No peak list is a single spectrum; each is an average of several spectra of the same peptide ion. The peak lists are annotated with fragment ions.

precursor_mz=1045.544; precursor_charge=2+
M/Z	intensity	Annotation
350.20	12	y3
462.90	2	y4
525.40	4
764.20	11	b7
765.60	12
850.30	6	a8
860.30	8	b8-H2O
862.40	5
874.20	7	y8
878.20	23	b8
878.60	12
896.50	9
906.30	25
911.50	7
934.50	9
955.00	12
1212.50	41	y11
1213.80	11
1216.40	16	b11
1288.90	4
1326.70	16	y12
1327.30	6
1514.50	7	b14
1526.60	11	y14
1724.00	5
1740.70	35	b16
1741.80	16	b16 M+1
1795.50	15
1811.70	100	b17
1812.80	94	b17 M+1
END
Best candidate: ITDAYAENPQIANLLLAPY (highly likely)
Modifications: none | Bond coverage: 8 of 18 | Protein's organism: Escherichia coli | Residues whose order the peaks leave open: I1-Y5, A6-E7, P9-I11, A12-L14, P18-Y19

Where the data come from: Organism: Escherichia coli. Fragmented by CID. Fragment masses are of low resolution, good to about 0.5 m/z.